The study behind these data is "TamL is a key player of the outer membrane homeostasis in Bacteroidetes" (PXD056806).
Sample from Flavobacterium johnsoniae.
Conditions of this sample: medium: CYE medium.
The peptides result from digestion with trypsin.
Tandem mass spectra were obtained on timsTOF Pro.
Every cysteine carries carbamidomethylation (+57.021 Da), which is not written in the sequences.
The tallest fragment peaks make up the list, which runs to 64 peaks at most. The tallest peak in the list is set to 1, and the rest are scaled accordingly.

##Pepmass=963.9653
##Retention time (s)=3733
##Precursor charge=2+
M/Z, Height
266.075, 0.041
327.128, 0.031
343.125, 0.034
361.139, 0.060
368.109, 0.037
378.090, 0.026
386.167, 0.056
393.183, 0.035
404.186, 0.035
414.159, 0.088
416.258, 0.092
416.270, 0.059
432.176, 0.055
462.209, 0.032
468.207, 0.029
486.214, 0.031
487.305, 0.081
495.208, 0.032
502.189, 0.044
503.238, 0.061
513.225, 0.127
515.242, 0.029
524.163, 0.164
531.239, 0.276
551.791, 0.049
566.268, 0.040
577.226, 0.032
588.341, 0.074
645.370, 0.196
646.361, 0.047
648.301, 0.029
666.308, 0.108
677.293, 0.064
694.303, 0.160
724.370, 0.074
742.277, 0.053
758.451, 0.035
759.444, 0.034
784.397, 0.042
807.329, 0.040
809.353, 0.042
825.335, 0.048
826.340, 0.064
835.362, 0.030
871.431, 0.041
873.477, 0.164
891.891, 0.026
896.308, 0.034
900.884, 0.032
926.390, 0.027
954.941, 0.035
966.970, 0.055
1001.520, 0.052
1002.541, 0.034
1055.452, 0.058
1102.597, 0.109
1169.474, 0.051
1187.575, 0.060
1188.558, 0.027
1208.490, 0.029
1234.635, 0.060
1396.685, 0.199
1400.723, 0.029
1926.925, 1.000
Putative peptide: SDGTAVYMTQDIGTAIQR 99%
Modified residues: none
Calculated mass: 1925.9153 Da
Protein: Arginine--tRNA ligase (argS, A5FND6)
Residues: 323-340
Taxon: Flavobacterium johnsoniae
Residues the ladder does not order: S1-T4, I16-R18
Assigned peaks: 343.125: b4-H2O, 361.139: b4, 414.159: b5-H2O, 416.258: y3, 432.176: b5, 487.305: y4, 513.225: b6-H2O, 531.239: b6, 551.791: y10++, 588.341: y5, 645.370: y6, 666.308: a7, 694.303: b7, 758.451: y7, 807.329: b8-H2O, 825.335: b8, 873.477: y8, 926.390: b9, 954.941: parent-H2O++, 1001.520: y9, 1102.597: y10, 1169.474: b11, 1396.685: y12, 1926.925: parent